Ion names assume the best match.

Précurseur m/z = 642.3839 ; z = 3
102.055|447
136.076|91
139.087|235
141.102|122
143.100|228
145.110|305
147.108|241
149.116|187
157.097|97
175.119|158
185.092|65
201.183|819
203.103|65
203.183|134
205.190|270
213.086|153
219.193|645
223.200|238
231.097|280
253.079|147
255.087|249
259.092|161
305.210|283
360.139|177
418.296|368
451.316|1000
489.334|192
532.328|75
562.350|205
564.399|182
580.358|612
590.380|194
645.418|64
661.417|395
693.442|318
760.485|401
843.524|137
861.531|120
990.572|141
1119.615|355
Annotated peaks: 451.316 is y1 +K(itraq8) | 580.358 is y2 +E | 693.442 is y3 +L | 418.296 is b1 +(itraq8)-L | 489.334 is b2 +A | 590.380 is b3 +T | 661.417 is b4 +A | 760.485 is b5 +V | 861.531 is b6 +T | 990.572 is b7 +E | 1119.615 is b8 +E | 562.350 is y2-H2O | 843.524 is b6-H2O | 203.103 is TE-CO internal | 213.086 is TE-H2O internal | 231.097 is TE internal | 259.092 is EE internal | 360.139 is TEE internal | 102.055 is imm(E) | 305.210 is whole tag
Sequences that fit:
- (itraq8)-LATAVTEELLEK(itraq8) - confident, 99%
PTMs: an iTRAQ 8-plex tag on the N-terminus and an iTRAQ 8-plex tag on K12
Molecular formula: C72[13C]14H149N19[15N]2O27
Intensity explained: 57%
Bonds covered: 11 of 11
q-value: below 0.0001
Observed mass: 1924.130 Da

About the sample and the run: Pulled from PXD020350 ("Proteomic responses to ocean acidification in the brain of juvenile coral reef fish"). Organism: Acanthochromis polyacanthus. Conditions of this sample: material: whole brain; time: juvenile, 5 weeks old; extract: protein, tryptic peptides, SCX fractionated; mixed channels: control and elevated CO2 (short-term, long-term, inter-generational) for sensitive and tolerant parental phenotypes. The proteins underwent trypsin digestion. The measurements were made on Q Exactive HF.